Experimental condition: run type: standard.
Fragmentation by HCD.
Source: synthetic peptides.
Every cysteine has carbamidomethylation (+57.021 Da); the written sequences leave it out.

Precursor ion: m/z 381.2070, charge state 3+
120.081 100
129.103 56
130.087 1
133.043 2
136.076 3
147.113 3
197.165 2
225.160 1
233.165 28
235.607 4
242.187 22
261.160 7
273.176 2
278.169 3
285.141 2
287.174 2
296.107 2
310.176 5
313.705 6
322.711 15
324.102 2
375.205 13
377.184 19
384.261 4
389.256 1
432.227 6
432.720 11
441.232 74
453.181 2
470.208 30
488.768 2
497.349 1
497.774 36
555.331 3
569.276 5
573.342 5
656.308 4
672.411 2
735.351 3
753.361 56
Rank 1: FLKPSVCYK - confident
PTMs: only the fixed ones; Elemental formula: C54H84N12O13S; Mass error: -0.9 ppm; Explained intensity: 94%; Bonds covered: 8 of 8; Order not fixed by the main ion series: none
Identified fragments: 147.113 y1 | 310.176 y2 | 470.208 y3 | 235.607 y3^2+ | 569.276 y4 | 285.141 y4^2+ | 656.308 y5 | 753.361 y6 | 377.184 y6^2+ | 441.232 y7^2+ | 497.774 y8^2+ | 261.160 b2 | 389.256 b3 | 573.342 b5 | 287.174 b5^2+ | 672.411 b6 | 129.103 y1-H2O | 130.087 y1-NH3 | 453.181 y3-NH3 | 735.351 y6-H2O | 432.227 y7-H2O^2+ | 432.720 y7-NH3^2+ | 488.768 y8-H2O^2+ | 555.331 b5-H2O | 278.169 b5-H2O^2+ | 233.165 a2 | 375.205 precursor-H2O^3+ | 242.187 internal LK | 296.107 internal CY-CO | 324.102 internal CY | 120.081 immonium F | 133.043 immonium C(cam) | 136.076 immonium Y